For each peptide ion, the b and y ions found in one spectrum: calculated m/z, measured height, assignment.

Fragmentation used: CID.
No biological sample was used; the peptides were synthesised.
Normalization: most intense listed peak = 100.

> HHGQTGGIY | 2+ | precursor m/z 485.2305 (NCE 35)
182.081 25 y1
275.125 6 b2
295.165 10 y2
338.152 18 b7(2+)
352.187 2 y3
394.694 100 b8(2+)
409.208 4 y4
460.205 9 b4
510.256 5 y5
561.253 5 b5
618.274 7 b6
675.296 43 b7
695.336 3 y7
788.380 51 b8

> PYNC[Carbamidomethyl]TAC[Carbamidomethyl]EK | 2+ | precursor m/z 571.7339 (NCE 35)
261.123 21 b2
276.155 5 y2
375.166 13 b3
384.654 1 y6(2+)
436.186 18 y3
441.676 6 y7(2+)
507.223 19 y4
523.208 14 y8(2+)
535.197 11 b4
608.271 16 y5
636.245 4 b5
707.282 7 b6
768.302 23 y6
867.312 11 b7
882.344 100 y7
996.355 7 b8
1045.408 24 y8

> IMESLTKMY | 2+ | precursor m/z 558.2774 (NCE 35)
182.081 34 y1
245.132 26 b2
313.122 32 y2
374.174 12 b3
402.220 5 b7(2+)
436.215 4 y7(2+)
441.217 18 y3
461.206 7 b4
467.740 26 b8(2+)
501.735 9 y8(2+)
542.264 44 y4
574.291 11 b5
655.348 12 y5
675.338 12 b6
742.380 28 y6
803.433 44 b7
871.423 84 y7
934.474 100 b8
1002.463 7 y8

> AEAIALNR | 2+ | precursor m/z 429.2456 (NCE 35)
175.119 100 y1
201.087 27 b2
272.124 27 b3
293.687 18 y5(2+)
329.206 68 y6(2+)
385.208 5 b4
393.727 5 y7(2+)
402.246 9 y3
586.367 86 y5
657.404 68 y6
683.372 9 b7

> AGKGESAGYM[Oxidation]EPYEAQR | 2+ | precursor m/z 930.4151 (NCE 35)
303.178 3 y2
314.182 2 b4
374.215 15 y3
443.225 13 b5
503.257 7 y4
530.257 9 b6
601.294 20 b7
630.272 1 y10(2+)
658.315 8 b8
666.321 5 y5
709.306 1 y12(2+)
763.373 100 y6
802.338 4 y14(2+)
821.379 26 b9
866.386 46 y15(2+)
892.416 34 y7
894.896 13 y16(2+)
968.414 10 b10
1039.451 35 y8
1097.457 36 b11
1202.515 19 y9
1259.536 70 y10
1330.573 26 y11
1357.573 4 b13
1417.605 33 y12
1486.615 17 b14
1546.648 6 y13
1557.653 5 b15
1603.669 22 y14
1685.711 7 b16

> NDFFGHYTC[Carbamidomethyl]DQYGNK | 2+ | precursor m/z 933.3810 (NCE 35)
318.177 9 y3
377.146 15 b3
481.241 12 y4
524.214 3 b4
574.737 2 y9(2+)
581.235 2 b5
609.299 24 y5
643.267 10 y10(2+)
671.778 11 y11(2+)
693.264 1 b11(2+)
718.294 26 b6
724.326 12 y6
745.312 26 y12(2+)
774.796 4 b12(2+)
803.307 2 b13(2+)
818.846 100 y13(2+)
860.328 4 b14(2+)
876.360 15 y14(2+)
881.358 36 b7
884.357 21 y7
982.405 12 b8
985.404 49 y8
1142.436 7 b9
1148.468 71 y9
1257.463 49 b10
1285.527 23 y10
1342.548 48 y11
1385.521 20 b11
1489.616 14 y12
1548.585 17 b12
1605.606 6 b13
1636.685 2 y13
1719.649 5 b14

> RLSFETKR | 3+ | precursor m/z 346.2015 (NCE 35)
175.119 15 y1
202.634 48 y3(2+)
270.192 4 b2
303.214 12 y2
317.171 2 b5(2+)
340.690 100 y5(2+)
357.224 13 b3
384.206 2 y6(2+)
404.262 27 y3
431.743 2 b7(2+)
440.748 9 y7(2+)
504.293 20 b4
533.304 7 y4
633.336 22 b5

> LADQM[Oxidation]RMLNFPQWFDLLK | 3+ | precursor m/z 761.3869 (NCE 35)
260.197 1 y2
300.155 2 b3
373.281 4 y3
428.214 1 b4
431.699 4 b7(2+)
488.308 14 y4
523.787 54 y8(2+)
545.263 21 b9(2+)
575.249 3 b5
597.321 31 y9(2+)
618.797 33 b10(2+)
635.376 11 y5
654.343 3 y10(2+)
667.323 9 b11(2+)
710.885 2 y11(2+)
731.350 13 b6
821.456 22 y6
824.392 7 b13(2+)
854.456 6 y13(2+)
862.391 7 b7
897.926 1 b14(2+)
927.973 10 y14(2+)
949.514 11 y7
955.440 4 b15(2+)
975.475 10 b8
992.003 10 y15(2+)
1011.982 4 b16(2+)
1046.567 100 y8
1049.516 38 y16(2+)
1068.524 8 b17(2+)
1085.035 8 y17(2+)
1089.518 15 b9
1193.635 11 y9
1236.586 29 b10
1307.678 9 y10

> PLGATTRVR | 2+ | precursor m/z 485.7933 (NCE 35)
175.119 80 y1
211.144 56 b2
268.166 36 b3
274.187 24 y2
339.203 28 b4
349.203 8 b7(2+)
352.214 8 y6(2+)
380.725 88 y7(2+)
398.737 12 b8(2+)
430.288 20 y3
437.267 96 y8(2+)
440.250 16 b5
531.336 24 y4
541.298 8 b6
632.384 48 y5
697.399 52 b7
703.421 12 y6
760.442 96 y7
796.468 100 b8
873.526 16 y8

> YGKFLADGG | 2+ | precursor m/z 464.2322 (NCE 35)
133.061 5 y2
221.092 16 b2
248.088 32 y3
248.631 3 b4(2+)
319.125 32 y4
340.692 10 b6(2+)
349.187 19 b3
354.190 3 y7(2+)
382.701 1 y8(2+)
398.205 66 b7(2+)
426.716 100 b8(2+)
432.209 11 y5
496.255 15 b4
579.277 18 y6
609.340 81 b5
680.377 84 b6
707.372 32 y7
764.394 36 y8
795.404 63 b7
852.425 3 b8

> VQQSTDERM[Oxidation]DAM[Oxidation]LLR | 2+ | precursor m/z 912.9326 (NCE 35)
519.265 1 y8(2+)
583.786 2 y9(2+)
619.360 4 y5
881.422 100 y7
1166.566 1 y9
1206.505 5 b10